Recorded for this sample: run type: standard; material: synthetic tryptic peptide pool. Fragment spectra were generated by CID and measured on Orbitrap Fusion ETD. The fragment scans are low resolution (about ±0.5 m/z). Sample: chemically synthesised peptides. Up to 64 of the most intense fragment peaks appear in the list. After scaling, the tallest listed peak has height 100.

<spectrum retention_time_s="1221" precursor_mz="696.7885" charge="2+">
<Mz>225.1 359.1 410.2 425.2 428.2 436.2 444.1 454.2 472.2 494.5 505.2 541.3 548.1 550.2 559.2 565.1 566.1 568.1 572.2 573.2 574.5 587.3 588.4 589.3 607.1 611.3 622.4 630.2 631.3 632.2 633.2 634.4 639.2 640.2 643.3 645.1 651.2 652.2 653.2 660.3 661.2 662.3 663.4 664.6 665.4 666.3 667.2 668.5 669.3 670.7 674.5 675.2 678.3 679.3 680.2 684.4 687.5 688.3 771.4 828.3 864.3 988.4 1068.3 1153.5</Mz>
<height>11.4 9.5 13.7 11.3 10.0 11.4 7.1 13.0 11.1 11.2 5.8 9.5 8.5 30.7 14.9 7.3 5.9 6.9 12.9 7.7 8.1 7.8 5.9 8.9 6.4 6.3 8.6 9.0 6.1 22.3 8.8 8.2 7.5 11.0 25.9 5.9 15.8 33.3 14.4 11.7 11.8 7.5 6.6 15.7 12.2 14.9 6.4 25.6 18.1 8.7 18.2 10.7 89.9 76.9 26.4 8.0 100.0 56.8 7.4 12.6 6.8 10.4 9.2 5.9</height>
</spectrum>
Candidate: C(+57.02)DEC(+57.02)GKAFSYR 99%
Modified residues: carbamidomethylation on C1 and carbamidomethylation on C4
Chemical formula: C57H85N17O20S2
Monoisotopic mass: 1391.5598 Da
Error: +1.9 ppm
Explained intensity: 23%
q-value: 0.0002
Precursor neutral mass: 1391.562 Da
Fragment assignments:
- y3 +SYR, 425.2
- y4 +F, 572.2
- y5 +A, 643.3
- y6 +K, 771.4
- y7 +G, 828.3
- y8 +C(+57.02), 988.4
- y9^2 +E, 559.2
- b4, 565.1
- y9-18^2, 550.2
- p-18^2, 687.5